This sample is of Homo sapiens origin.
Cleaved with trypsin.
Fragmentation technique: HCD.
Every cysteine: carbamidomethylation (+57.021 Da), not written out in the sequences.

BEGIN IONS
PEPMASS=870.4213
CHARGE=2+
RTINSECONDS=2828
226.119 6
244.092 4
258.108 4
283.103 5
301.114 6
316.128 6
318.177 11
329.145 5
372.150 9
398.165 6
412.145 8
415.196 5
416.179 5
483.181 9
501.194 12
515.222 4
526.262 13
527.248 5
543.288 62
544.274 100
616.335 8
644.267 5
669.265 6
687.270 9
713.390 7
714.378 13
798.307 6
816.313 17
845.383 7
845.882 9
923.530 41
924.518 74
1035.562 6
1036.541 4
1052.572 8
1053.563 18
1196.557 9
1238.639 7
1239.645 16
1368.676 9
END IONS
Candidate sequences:
1) GDAGAEWEPLGIPQ(+0.98)GNK | medium
2) GDAGAEWEPLGIPQGN(+0.98)K | very low
Neutral mass: 1738.828 Da
Ion assignments, taking the likeliest candidate: b3+ (244.092), int. GAE (258.108), b4-H2O+ (283.103), b4+ (301.114), int. EW (316.128), y3+ (318.177), int. AGAE (329.145), b5+ (372.150), int. PQ(+0.98)GN (398.165), b6-H2O+ (483.181), b6+ (501.194), int. WEPL (526.262), y5-NH3+ (527.248), y5+ (544.274), b7-H2O+ (669.265), b7+ (687.270), y7+ (714.378), b8-H2O+ (798.307), b8+ (816.313), y9+ (924.518), y10-NH3+ (1036.541), y10+ (1053.563), b12+ (1196.557), y11+ (1239.645), y12+ (1368.676)